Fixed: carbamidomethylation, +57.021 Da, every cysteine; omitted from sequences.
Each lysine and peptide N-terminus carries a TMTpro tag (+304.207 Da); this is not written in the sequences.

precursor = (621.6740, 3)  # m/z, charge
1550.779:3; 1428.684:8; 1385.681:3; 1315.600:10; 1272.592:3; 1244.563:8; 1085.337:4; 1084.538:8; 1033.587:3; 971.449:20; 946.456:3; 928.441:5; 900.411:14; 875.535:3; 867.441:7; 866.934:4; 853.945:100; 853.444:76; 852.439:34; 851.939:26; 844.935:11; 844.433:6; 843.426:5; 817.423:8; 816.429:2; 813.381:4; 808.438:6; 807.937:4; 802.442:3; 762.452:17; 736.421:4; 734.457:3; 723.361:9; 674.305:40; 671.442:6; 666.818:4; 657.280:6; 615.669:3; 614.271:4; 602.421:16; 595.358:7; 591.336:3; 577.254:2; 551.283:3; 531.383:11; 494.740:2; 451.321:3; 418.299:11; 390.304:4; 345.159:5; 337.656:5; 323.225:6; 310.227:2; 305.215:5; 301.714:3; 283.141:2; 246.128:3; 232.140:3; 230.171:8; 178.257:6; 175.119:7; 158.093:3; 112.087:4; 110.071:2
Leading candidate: LLACIASRPGQCGR
ID confidence: 99%
Modifications: only the fixed ones | Formula: C71[13C]7H136N24[15N]2O22S2 | Monoisotopic mass: 1861.9939 Da | Error: +3.3 ppm | Intensity explained: 42% | Bonds covered: 10 of 13 | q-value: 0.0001 | Taxon: Mus musculus | Order taken from the database: A6-R8, G10-Q11
Fragment ions: Imm-R-NH3 at 112.087 | y1-NH3 at 158.093 | y1 at 175.119 | y2 at 232.140 | internal-PGQ at 283.141 | tag ion at 305.215 | y6^2 at 337.656 | internal-LAC at 345.159 | a1 at 390.304 | b1 at 418.299 | y9^2 at 494.740 | b2 at 531.383 | y10^2 at 551.283 | y5 at 577.254 | b8^2 at 595.358 | b3 at 602.421 | precursor-H2O^3 at 615.669 | y6-NH3 at 657.280 | y12^2 at 666.818 | y6 at 674.305 | y13^2 at 723.361 | a4 at 734.457 | b11^2 at 736.421 | b4 at 762.452 | y7-NH3 at 813.381 | b12^2 at 816.429 | b5 at 875.535 | y8-NH3 at 900.411 | y9-NH3 at 971.449 | y10-NH3 at 1084.538 | y11-NH3 at 1244.563 | y12-NH3 at 1315.600 | y13-NH3 at 1428.684

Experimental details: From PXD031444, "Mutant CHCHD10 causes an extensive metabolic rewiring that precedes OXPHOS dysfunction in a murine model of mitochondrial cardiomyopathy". Organism: Mus musculus. Conditions of this sample: material: heart. The protease here was trypsin. Spectra were recorded on Orbitrap Fusion Lumos using HCD fragmentation.